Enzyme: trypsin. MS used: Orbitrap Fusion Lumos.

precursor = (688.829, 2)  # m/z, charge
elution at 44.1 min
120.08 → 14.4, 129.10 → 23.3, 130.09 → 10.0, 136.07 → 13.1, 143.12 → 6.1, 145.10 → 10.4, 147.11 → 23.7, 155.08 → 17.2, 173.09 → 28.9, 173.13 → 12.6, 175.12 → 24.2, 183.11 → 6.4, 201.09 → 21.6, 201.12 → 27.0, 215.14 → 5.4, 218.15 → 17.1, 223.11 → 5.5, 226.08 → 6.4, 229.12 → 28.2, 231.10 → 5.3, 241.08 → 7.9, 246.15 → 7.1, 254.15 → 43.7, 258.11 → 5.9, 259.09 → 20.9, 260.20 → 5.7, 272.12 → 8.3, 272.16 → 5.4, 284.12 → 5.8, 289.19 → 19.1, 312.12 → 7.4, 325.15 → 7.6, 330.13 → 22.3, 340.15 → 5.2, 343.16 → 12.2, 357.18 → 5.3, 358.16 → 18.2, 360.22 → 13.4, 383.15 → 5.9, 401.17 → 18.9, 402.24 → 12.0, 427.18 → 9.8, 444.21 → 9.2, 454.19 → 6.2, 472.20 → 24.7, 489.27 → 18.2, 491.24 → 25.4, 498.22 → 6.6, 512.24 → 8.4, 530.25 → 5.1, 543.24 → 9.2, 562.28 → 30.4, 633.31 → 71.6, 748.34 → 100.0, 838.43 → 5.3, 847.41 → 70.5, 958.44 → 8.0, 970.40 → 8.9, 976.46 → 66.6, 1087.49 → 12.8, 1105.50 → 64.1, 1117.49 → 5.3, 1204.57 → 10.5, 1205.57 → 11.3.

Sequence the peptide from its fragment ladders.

The precursor m/z of 688.829 at charge 2+ translates to a neutral mass of 1375.643 Da.

Reading from the C-terminal end, the y series starts at water plus a proton (19.018):
y1 175.12: +156.10 = R
y2 246.15: +71.03 = A
y4 491.24: +245.09 = perhaps M + N (order unknown)
y5 562.28: +71.04 = A
y6 633.31: +71.03 = A
y7 748.34: +115.03 = D
y8 847.41: +99.07 = V
y9 976.46: +129.05 = E
y10 1105.50: +129.04 = E
y11 1204.57: +99.07 = V
From the last y ion to the intact peptide (MH+): 172.08 = perhaps A + T (order unknown)

b series, read from the N-terminus, starting from a proton (1.007):
b2 173.09: +172.08 = perhaps A + T (order unknown)
b3 272.16: +99.07 = V
b5 530.25: +258.09 = a mass that would fit E + E

These steps get as far as <172.08>VEEVDAA<245.09>AR, leaving the gaps open.

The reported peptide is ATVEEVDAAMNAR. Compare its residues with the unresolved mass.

The gap of 172.08 is AT, calculated 172.085.
The gap of 245.09 is MN, calculated 245.083.
The whole peptide comes to 1375.640 Da, against 1375.643 measured.

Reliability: secure
Identified fragments: 145.10 [a2], 155.08 [b2-H2O], 173.09 [b2], 173.13 [internal-TV-CO], 175.12 [y1], 183.11 [internal-TV-H2O], 201.12 [internal-TV], 229.12 [internal-VE], 231.10 [internal-EE-CO], 241.08 [internal-EE-H2O], 246.15 [y2], 254.15 [b3-H2O], 258.11 [internal-DAA], 259.09 [internal-EE], 272.16 [b3], 340.15 [internal-VEE-H2O], 357.18 [internal-VDAA], 358.16 [internal-VEE], 491.24 [y4], 512.24 [b5-H2O], 530.25 [b5], 562.28 [y5], 633.31 [y6], 748.34 [y7], 847.41 [y8], 958.44 [y9-H2O], 976.46 [y9], 1087.49 [y10-H2O], 1105.50 [y10], 1204.57 [y11], 1205.57 [y11 13C]